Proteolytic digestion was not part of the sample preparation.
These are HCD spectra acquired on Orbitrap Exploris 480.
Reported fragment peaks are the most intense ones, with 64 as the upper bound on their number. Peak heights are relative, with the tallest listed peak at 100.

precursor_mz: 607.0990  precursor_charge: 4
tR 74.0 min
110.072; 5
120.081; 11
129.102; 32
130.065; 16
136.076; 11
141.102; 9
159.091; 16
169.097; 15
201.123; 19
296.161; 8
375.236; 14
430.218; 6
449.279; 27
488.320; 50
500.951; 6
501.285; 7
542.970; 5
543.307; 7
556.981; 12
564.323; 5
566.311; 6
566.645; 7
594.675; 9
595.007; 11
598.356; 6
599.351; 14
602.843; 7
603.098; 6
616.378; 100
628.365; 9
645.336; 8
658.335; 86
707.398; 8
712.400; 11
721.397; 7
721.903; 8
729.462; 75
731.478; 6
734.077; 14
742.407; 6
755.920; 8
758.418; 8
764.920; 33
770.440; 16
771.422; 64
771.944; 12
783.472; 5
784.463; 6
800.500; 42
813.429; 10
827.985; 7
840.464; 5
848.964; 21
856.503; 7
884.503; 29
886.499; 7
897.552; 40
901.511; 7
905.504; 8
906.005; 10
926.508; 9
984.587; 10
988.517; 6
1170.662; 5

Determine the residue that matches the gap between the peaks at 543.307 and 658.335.
The match is aspartate (D): gap 115.028, residue mass 115.027.

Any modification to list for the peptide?
No reportable modification.

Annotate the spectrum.
* 375.236 = y3
* 488.320 = y4
* 616.378 = y5
* 729.462 = y6
* 800.500 = y7
* 897.552 = y8
* 449.279 = y8^2
* 984.587 = y9
* 1170.662 = y10
* 707.398 = y12^2
* 827.985 = y14^2
* 543.307 = b5
* 658.335 = b6
* 771.422 = b7
* 884.503 = b8
* 628.365 = b11^2
* 721.397 = b12^2
* 764.920 = b13^2
* 848.964 = b15^2
* 566.311 = b15^3
* 905.504 = b16^2
* 201.123 = y2-H2O
* 599.351 = y5-NH3
* 783.472 = y7-NH3
* 712.400 = b12-H2O^2
* 755.920 = b13-H2O^2
* 856.503 = a8
* 602.843 = prec-NH3^4
* 141.102 = int PA-CO
* 169.097 = int PA
* 159.091 = immonium W
* 566.645 = b15^3 13C
* 603.098 = prec-NH3^4 13C
* 721.903 = b12^2 13C
* 906.005 = b16^2 13C

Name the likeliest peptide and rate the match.
GRICLDILKDKWSPALQIRTV
Confidence: 0.99
Runners-up: none

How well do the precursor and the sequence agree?
Theoretical m/z 607.0992; mass error -0.3 ppm.